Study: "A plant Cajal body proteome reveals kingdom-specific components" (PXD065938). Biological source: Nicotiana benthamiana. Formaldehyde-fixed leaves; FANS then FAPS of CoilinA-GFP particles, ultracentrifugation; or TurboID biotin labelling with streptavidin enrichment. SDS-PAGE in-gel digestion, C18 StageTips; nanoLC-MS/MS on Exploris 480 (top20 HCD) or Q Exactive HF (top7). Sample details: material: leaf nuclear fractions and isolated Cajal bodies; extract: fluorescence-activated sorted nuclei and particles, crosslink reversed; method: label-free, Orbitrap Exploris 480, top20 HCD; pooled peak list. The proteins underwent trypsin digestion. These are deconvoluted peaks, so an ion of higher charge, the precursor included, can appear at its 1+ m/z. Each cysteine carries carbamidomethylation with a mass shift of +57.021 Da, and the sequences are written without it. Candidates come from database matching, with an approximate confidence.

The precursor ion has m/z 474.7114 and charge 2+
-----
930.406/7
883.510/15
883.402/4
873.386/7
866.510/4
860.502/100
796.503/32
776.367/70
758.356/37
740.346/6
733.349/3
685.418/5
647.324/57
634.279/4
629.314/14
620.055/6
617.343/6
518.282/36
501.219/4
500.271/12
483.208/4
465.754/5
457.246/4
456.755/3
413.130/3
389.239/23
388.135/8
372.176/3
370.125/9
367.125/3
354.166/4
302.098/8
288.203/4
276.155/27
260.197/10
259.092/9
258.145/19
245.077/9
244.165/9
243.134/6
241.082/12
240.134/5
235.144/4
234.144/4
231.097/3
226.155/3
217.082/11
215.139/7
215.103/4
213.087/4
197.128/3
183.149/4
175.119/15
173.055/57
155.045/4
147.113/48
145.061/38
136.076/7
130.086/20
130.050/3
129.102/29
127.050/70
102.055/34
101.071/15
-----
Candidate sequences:
* GDEEELEK (0.99)
Chemical formula: C38H61N9O19; Monoisotopic mass: 947.4084 Da; Backbone bonds with an ion: 6 of 7
Fragment assignments: 147.11 (y1); 276.16 (y2); 389.24 (y3); 518.28 (y4); 647.32 (y5); 776.37 (y6); 173.06 (b2); 302.10 (b3); 129.10 (y1-H2O); 130.09 (y1-NH3); 258.15 (y2-H2O); 500.27 (y4-H2O); 629.31 (y5-H2O); 758.36 (y6-H2O); 873.39 (y7-H2O); 155.05 (b2-H2O); 413.13 (b4-H2O); 145.06 (a2); 215.14 (internal EL-CO); 217.08 (internal DE-CO); 231.10 (internal EE-CO); 241.08 (internal EE-H2O); 243.13 (internal EL); 245.08 (internal DE); 259.09 (internal EE); 354.17 (internal EEL-H2O); 370.13 (internal EEE-H2O); 372.18 (internal EEL); 388.14 (internal EEE); 501.22 (internal EEEL); 102.06 (immonium E)